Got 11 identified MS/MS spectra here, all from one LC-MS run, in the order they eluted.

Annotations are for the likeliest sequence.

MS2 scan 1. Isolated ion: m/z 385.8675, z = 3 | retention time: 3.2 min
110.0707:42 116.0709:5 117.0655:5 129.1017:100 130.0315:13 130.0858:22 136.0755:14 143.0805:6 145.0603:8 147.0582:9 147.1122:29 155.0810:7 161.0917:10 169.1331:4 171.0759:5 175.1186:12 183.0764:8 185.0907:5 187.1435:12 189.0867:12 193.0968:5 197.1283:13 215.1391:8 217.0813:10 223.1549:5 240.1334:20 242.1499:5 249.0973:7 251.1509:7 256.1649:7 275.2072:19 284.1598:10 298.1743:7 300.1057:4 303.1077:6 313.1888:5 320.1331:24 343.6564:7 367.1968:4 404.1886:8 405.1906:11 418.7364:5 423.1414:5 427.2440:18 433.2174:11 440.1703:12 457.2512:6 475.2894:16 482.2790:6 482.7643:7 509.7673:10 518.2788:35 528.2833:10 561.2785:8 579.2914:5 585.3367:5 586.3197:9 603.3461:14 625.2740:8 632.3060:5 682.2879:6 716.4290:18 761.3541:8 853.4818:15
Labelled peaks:
m/z 129.1017: y1-H2O
m/z 110.0707: immonium H
m/z 147.1122: y1
m/z 130.0858: y1-NH3
m/z 275.2072: y2
m/z 427.2440: y7++
m/z 716.4290: y6
m/z 475.2894: y4
m/z 853.4818: y7
m/z 603.3461: y5
m/z 440.1703: b3
m/z 147.0582: a1
m/z 586.3197: y5-NH3
m/z 482.7643: y8-NH3++
m/z 303.1077: b2
m/z 482.2790: y8-H2O++
m/z 423.1414: b3-NH3
m/z 585.3367: y5-H2O
m/z 418.7364: y7-NH3++
m/z 313.1888: internal LQA
Proposed sequence: C[+71.0371]QHLQAEKK
Reliability: high
Next best: none
Source protein: Myosin-9 (MYH9, P35579)

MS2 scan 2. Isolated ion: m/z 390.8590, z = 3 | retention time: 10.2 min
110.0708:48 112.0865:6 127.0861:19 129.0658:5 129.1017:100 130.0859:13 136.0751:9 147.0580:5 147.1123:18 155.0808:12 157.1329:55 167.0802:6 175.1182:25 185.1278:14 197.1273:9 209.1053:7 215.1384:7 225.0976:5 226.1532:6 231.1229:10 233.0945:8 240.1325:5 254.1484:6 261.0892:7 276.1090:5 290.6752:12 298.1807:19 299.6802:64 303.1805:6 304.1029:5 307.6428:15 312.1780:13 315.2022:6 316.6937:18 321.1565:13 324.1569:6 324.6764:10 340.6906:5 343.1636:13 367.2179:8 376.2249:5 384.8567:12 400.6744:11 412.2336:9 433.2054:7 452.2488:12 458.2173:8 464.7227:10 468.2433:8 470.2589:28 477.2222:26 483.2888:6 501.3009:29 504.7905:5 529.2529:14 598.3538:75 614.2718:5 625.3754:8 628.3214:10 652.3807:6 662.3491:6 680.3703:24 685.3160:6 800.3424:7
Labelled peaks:
m/z 110.0708: immonium H
m/z 477.2222: y3
m/z 175.1182: y1
m/z 307.6428: y4++
m/z 343.1636: y5++
m/z 384.8567: parent-H2O+++
m/z 400.6744: y6++
m/z 464.7227: y7++
m/z 468.2433: b4-H2O
m/z 215.1384: a2
m/z 800.3424: y6
m/z 112.0865: immonium R-NH3
m/z 685.3160: y5
Proposed sequence: ELKDAHC[+71.0371]QR
Reliability: high
Next best: none
Source protein: Serine/threonine-protein kinase MRCK alpha (CDC42BPA, Q5VT25)

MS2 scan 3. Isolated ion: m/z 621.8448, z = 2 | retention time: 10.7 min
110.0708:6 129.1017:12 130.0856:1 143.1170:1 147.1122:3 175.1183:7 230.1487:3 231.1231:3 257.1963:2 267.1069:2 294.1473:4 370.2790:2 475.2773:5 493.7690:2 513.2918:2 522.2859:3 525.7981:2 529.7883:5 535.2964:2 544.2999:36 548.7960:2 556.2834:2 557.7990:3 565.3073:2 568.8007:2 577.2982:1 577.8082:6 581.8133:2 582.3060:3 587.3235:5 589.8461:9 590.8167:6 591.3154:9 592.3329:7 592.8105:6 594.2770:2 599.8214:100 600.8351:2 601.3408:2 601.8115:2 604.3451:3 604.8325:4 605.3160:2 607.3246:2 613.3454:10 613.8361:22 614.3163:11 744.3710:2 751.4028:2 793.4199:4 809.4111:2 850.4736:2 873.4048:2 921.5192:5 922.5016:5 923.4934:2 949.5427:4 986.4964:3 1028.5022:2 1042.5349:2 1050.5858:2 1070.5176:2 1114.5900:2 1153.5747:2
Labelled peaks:
m/z 129.1017: y1-H2O
m/z 589.8461: parent-CH4SO++
m/z 110.0708: immonium H
m/z 922.5016: y8-CH4SO
m/z 475.2773: b8++
m/z 294.1473: y2
m/z 949.5427: b8
m/z 986.4964: y8
m/z 230.1487: y2-CH4SO
m/z 557.7990: y9++
m/z 147.1122: y1
m/z 850.4736: b7
m/z 525.7981: y9-CH4SO++
m/z 257.1963: b2
m/z 809.4111: y7-CH4SO
m/z 751.4028: b6
m/z 744.3710: y6
m/z 370.2790: b3
m/z 548.7960: b9++
m/z 873.4048: y7
m/z 1050.5858: y9-CH4SO
m/z 1114.5900: y9
m/z 130.0856: y1-NH3
Proposed sequence: KKIEHDVVM(ox)K
Reliability: high
Next best: none
Mods: oxidation on M9 | Formula: C54H95N15O16S | Explained intensity: 21% | Bond coverage: 8 of 9 | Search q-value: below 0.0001 | Source protein: Leydig cell tumor 10 kDa protein homolog (C19orf53, Q9UNZ5)

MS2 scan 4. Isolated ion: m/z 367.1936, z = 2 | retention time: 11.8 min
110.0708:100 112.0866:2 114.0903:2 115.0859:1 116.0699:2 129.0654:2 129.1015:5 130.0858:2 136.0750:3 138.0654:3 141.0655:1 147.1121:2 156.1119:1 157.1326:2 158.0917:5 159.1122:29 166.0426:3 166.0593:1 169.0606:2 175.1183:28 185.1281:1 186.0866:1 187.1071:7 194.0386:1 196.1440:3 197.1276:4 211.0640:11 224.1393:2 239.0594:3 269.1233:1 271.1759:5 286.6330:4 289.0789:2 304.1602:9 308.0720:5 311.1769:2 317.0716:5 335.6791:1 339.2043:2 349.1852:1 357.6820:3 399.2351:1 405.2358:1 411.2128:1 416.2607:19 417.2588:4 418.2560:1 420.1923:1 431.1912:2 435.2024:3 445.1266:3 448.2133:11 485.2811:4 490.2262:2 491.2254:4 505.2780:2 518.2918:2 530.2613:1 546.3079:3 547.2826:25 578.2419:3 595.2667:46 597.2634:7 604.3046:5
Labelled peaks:
m/z 159.1122: a2
m/z 175.1183: y1
m/z 547.2826: y5
m/z 448.2133: y4
m/z 304.1602: y2
m/z 187.1071: b2
m/z 158.0917: y1-NH3
m/z 112.0866: immonium R-NH3
m/z 431.1912: y4-NH3
Proposed sequence: SVVGSER
Reliability: high
Next best: none
Mods: none | Formula: C29H52N10O12 | Explained intensity: 28% | Bond coverage: 4 of 6 | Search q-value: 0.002

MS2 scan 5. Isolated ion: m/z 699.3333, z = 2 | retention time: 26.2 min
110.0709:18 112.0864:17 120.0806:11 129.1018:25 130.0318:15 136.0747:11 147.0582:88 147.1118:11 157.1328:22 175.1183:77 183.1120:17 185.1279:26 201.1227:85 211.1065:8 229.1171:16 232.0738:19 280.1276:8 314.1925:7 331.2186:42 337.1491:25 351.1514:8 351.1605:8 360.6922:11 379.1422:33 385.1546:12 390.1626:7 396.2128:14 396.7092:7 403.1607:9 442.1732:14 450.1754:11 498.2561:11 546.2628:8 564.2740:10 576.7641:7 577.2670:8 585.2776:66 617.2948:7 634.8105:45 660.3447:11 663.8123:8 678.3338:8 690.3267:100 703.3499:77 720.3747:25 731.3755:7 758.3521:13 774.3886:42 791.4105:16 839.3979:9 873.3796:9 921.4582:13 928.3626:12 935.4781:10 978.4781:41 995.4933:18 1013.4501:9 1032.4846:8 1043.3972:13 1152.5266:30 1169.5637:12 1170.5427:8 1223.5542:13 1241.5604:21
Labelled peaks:
m/z 690.3267: parent-H2O++
m/z 201.1227: a2
m/z 175.1183: y1
m/z 703.3499: y5-NH3
m/z 585.2776: y9++
m/z 634.8105: y10++
m/z 331.2186: y2
m/z 774.3886: y6-NH3
m/z 978.4781: y8-NH3
m/z 379.1422: internal C[+71.0371]GF
m/z 1152.5266: y9-NH3
m/z 720.3747: y5
m/z 232.0738: internal C[+71.0371]G
m/z 995.4933: y8
m/z 112.0864: immonium R-NH3
m/z 229.1171: b2
m/z 791.4105: y6
m/z 442.1732: b4-H2O
m/z 396.2128: y6++
m/z 921.4582: y7-NH3
m/z 1223.5542: b10
m/z 385.1546: b3-H2O
m/z 1169.5637: y9
m/z 498.2561: y8++
m/z 136.0747: immonium Y
m/z 450.1754: internal C[+71.0371]GFA
m/z 120.0806: immonium F
m/z 360.6922: y5++
m/z 403.1607: b3
m/z 577.2670: y9-NH3++ iso1
m/z 546.2628: internal PYER
m/z 211.1065: b2-H2O
m/z 576.7641: y9-NH3++
m/z 314.1925: y2-NH3
m/z 390.1626: internal PYE
Proposed sequence: EVC[+71.0371]GFAPYERR
Reliability: high
Next best: none
Source protein: Large ribosomal subunit protein eL36 (RPL36, Q9Y3U8)

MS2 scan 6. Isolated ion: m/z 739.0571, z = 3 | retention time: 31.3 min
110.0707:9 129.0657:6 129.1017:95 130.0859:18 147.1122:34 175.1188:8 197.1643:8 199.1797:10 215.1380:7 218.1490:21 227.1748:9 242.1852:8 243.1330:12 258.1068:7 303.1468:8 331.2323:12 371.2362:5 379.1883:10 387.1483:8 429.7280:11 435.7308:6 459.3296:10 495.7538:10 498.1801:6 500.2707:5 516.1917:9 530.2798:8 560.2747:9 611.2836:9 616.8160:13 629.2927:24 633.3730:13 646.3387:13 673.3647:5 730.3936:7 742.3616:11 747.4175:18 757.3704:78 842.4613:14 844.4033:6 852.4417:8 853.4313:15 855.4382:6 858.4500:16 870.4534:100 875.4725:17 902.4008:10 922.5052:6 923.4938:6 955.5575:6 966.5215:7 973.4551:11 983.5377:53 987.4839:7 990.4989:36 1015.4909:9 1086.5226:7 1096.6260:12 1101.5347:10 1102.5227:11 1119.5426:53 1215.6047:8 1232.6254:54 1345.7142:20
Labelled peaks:
m/z 870.4534: b7
m/z 129.1017: y1-H2O
m/z 757.3704: b6
m/z 1232.6254: y10
m/z 1119.5426: y9
m/z 983.5377: b8
m/z 990.4989: y8
m/z 147.1122: y1
m/z 218.1490: y2
m/z 1345.7142: y11
m/z 130.0859: y1-NH3
m/z 747.4175: y6
m/z 875.4725: y7
m/z 858.4500: y14++
m/z 853.4313: b7-NH3
m/z 842.4613: a7
m/z 633.3730: y5
m/z 616.8160: y10++
m/z 243.1330: internal LE
m/z 1096.6260: b9
m/z 331.2323: y3
m/z 1102.5227: y9-NH3
m/z 429.7280: y7-NH3++
m/z 1101.5347: y9-H2O
m/z 495.7538: y8++
m/z 379.1883: b6++
m/z 199.1797: internal II-CO
m/z 459.3296: y4
m/z 227.1748: internal II
m/z 516.1917: internal EEEQ
m/z 560.2747: y9++
m/z 1215.6047: y10-NH3
m/z 852.4417: b7-H2O
m/z 387.1483: internal EEQ
m/z 242.1852: b2
m/z 303.1468: internal C[+71.0371]K
m/z 215.1380: internal LE-CO
m/z 987.4839: y16++
m/z 258.1068: internal EQ
m/z 730.3936: y6-NH3
m/z 435.7308: b7++
m/z 673.3647: y11++
m/z 500.2707: b4
Proposed sequence: KLEEEQIILEDQNC[+71.0371]KLAK
Reliability: high
Next best: none
Source protein: Myosin-9 (MYH9, P35579)

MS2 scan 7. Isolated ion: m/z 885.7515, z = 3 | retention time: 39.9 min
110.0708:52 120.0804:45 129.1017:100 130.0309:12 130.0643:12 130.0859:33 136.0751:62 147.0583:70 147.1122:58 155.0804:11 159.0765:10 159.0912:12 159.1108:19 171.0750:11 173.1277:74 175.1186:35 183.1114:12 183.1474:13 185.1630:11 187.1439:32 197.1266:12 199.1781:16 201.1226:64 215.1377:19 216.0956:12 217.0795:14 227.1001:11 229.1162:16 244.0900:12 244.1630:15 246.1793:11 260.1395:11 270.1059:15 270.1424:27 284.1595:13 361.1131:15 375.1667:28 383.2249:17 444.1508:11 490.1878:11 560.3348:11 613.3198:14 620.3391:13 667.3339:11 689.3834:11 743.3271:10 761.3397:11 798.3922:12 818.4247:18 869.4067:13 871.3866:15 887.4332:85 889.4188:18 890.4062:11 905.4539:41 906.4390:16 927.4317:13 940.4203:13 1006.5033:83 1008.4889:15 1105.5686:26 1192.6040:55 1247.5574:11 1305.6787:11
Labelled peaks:
m/z 129.1017: y1-H2O
m/z 887.4332: y8-H2O
m/z 1006.5033: y9
m/z 173.1277: a2
m/z 201.1226: b2
m/z 147.1122: y1
m/z 1192.6040: y11
m/z 905.4539: y8
m/z 130.0859: y1-NH3
m/z 375.1667: b3
m/z 1105.5686: y10
m/z 215.1377: y4-NH3++
m/z 889.4188: b9
m/z 818.4247: y7
m/z 361.1131: internal C[+71.0371]GE
m/z 871.3866: b9-H2O
m/z 217.0795: internal SE
m/z 216.0956: internal EN-CO
m/z 183.1114: b2-H2O
m/z 244.0900: internal EN
m/z 246.1793: y2
m/z 761.3397: b7
m/z 560.3348: y5
m/z 1305.6787: y12
m/z 689.3834: y6
m/z 743.3271: b7-H2O
Proposed sequence: TVC[+71.0371]ISDAGAC[+71.0371]GETLSVTSEENSLVK
Reliability: high
Next best: none
Source protein: Methyl-CpG-binding domain protein 4 (MBD4, O95243)

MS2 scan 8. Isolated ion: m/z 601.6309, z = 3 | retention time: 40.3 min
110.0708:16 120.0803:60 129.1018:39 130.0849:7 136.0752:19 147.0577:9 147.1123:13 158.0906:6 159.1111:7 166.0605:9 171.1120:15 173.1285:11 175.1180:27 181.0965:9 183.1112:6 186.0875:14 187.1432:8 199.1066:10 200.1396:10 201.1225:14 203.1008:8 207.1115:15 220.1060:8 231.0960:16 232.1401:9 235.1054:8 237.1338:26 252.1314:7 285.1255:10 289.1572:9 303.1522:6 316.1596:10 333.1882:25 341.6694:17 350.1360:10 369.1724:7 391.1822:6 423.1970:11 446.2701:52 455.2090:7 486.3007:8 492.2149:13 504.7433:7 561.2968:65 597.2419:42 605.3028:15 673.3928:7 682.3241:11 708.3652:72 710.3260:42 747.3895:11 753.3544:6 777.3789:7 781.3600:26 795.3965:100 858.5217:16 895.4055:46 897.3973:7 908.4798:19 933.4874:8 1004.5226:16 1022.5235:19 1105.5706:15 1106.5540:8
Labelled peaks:
m/z 795.3965: y7
m/z 708.3652: y6
m/z 561.2968: y5
m/z 120.0803: immonium F
m/z 446.2701: y4
m/z 895.4055: b8
m/z 710.3260: b6
m/z 597.2419: b5
m/z 175.1180: y1
m/z 781.3600: b7
m/z 237.1338: b2
m/z 333.1882: y3
m/z 1022.5235: y9
m/z 908.4798: y8
m/z 110.0708: immonium H
m/z 207.1115: internal SF-CO
m/z 186.0875: internal AN
m/z 201.1225: internal LS
m/z 423.1970: b4
m/z 173.1285: internal LS-CO
m/z 316.1596: y3-NH3
m/z 350.1360: internal SFD
m/z 232.1401: y2
m/z 235.1054: internal SF
m/z 777.3789: y7-H2O
m/z 504.7433: b9++
m/z 391.1822: b7++
m/z 183.1112: internal LS-H2O
m/z 158.0906: y1-NH3
Proposed sequence: VHGEC[+71.0371]IANLSFDITGR
Reliability: high
Next best: none
Source protein: Transducin beta-like protein 2 (TBL2, Q9Y4P3)

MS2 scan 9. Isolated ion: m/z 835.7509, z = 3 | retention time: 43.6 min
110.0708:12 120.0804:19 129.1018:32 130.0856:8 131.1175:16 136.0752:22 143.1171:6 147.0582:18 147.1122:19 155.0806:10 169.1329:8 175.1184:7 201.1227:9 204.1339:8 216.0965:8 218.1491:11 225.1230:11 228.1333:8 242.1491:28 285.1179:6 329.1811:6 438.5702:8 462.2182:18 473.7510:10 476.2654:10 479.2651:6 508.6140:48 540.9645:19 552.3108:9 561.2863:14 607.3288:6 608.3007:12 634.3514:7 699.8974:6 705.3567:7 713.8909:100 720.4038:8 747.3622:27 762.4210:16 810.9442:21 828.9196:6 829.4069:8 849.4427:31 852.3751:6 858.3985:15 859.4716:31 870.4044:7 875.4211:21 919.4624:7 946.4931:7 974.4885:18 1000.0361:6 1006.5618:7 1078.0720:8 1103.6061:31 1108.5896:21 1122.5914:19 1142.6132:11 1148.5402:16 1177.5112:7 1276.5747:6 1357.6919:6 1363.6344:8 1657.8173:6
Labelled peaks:
m/z 129.1018: y1-H2O
m/z 849.4427: b7
m/z 242.1491: b2
m/z 747.3622: y6
m/z 875.4211: y7
m/z 147.1122: y1
m/z 462.2182: y4
m/z 974.4885: y8
m/z 1148.5402: y9
m/z 858.3985: y7-NH3
m/z 561.2863: y5
m/z 110.0708: immonium H
m/z 1142.6132: b10
m/z 218.1491: y2
m/z 225.1230: b2-NH3
m/z 473.7510: b8++
m/z 201.1227: y2-NH3
m/z 130.0856: y1-NH3
m/z 1363.6344: y11
m/z 720.4038: b6
m/z 946.4931: b8
m/z 1357.6919: b12
m/z 329.1811: y3-H2O
Proposed sequence: LQLDLHEPPVSQC[+71.0371]VQWVDEAK
Reliability: high
Next best: none
Source protein: Lysine-specific demethylase 9 (RSBN1, Q5VWQ0)

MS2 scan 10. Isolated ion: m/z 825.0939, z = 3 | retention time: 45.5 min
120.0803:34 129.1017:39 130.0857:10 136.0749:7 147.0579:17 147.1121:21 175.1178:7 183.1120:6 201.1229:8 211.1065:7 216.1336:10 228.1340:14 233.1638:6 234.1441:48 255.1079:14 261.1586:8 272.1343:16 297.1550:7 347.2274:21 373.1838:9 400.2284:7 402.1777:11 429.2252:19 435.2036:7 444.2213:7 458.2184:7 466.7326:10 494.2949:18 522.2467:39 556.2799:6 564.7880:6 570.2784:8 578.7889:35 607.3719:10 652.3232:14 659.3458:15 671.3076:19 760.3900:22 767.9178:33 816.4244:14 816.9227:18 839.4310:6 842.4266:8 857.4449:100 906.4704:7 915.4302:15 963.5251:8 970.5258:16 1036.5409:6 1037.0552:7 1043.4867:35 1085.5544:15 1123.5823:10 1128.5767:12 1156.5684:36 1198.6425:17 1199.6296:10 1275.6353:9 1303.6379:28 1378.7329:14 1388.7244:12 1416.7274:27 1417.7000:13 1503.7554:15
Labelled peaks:
m/z 857.4449: y8
m/z 120.0803: immonium F
m/z 760.3900: y7
m/z 429.2252: y8++
m/z 1198.6425: y11
m/z 970.5258: y9
m/z 1085.5544: y10
m/z 659.3458: y6
m/z 1503.7554: b12
m/z 228.1340: b2
m/z 1388.7244: b11
m/z 402.1777: b3
m/z 1123.5823: y19++
m/z 1275.6353: b10
m/z 400.2284: y3
m/z 211.1065: b2-NH3
m/z 435.2036: internal C[+71.0371]FL
m/z 175.1178: y1
m/z 906.4704: y16++
m/z 1036.5409: y18++
m/z 839.4310: y8-H2O
Proposed sequence: LNC[+71.0371]FLEQDLKLDIPTGTTPQR
Reliability: high
Next best: none
Source protein: Kinesin-like protein KIF11 (KIF11, P52732)
Likely co-fragmented peptide: DRPASGSPFQLFLSK (2+, m/z 825.43): y1 147.1121, y2 234.1441, b2 272.1343, y3 347.2274, y4 494.2949, b7 671.3076, b9 915.4302, b10 1043.4867, b11 1156.5684, b12 1303.6379, y13 1378.7329, b13 1416.7274

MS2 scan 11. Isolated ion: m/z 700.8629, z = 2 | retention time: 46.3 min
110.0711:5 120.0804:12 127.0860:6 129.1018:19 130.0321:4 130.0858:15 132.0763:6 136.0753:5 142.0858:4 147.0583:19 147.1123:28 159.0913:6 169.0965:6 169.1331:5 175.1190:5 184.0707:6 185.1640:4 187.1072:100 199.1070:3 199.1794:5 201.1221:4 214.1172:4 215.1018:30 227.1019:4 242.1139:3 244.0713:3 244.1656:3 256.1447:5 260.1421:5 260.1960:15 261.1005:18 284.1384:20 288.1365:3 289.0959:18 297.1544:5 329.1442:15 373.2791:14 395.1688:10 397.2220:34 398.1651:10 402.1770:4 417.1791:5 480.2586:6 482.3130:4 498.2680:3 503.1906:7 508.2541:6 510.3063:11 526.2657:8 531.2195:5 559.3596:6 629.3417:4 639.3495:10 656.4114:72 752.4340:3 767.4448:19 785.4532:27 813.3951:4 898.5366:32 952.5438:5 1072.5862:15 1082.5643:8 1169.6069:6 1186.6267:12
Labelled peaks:
m/z 187.1072: a2
m/z 656.4114: y5
m/z 397.2220: internal PWL
m/z 898.5366: y7
m/z 215.1018: b2
m/z 147.1123: y1
m/z 785.4532: y6
m/z 284.1384: internal PW
m/z 129.1018: y1-H2O
m/z 767.4448: y6-H2O
m/z 261.1005: internal NC[+71.0371]-CO
m/z 289.0959: internal NC[+71.0371]
m/z 1072.5862: y8
m/z 329.1442: b3
m/z 130.0858: y1-NH3
m/z 260.1960: y2
m/z 373.2791: y3
m/z 1186.6267: y9
m/z 510.3063: internal PWLI
m/z 526.2657: internal LEPW
m/z 503.1906: b4
m/z 1169.6069: y9-NH3
m/z 159.0913: immonium W
m/z 559.3596: y4
m/z 260.1421: internal C[+71.0371]L-CO
m/z 256.1447: internal PW-CO
m/z 531.2195: internal NC[+71.0371]LE
m/z 417.1791: internal C[+71.0371]LE
m/z 402.1770: internal NC[+71.0371]L
m/z 214.1172: internal VN
m/z 227.1019: internal EP
m/z 199.1070: internal EP-CO
m/z 288.1365: internal C[+71.0371]L
Proposed sequence: DVNC[+71.0371]LEPWLIK
Reliability: high
Next best: none
Source protein: 3'-5' RNA helicase YTHDC2 (YTHDC2, Q9H6S0)

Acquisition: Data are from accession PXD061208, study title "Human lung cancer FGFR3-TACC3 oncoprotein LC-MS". Sample from Homo sapiens. Experimental condition: strain: A549; material: cell lysate immunoprecipitate; genotype: FGFR3 overexpression; extract: anti-FLAG immunoprecipitation. Protein digestion was performed with trypsin. Mass spectrometer Orbitrap Exploris 480, fragmentation HCD.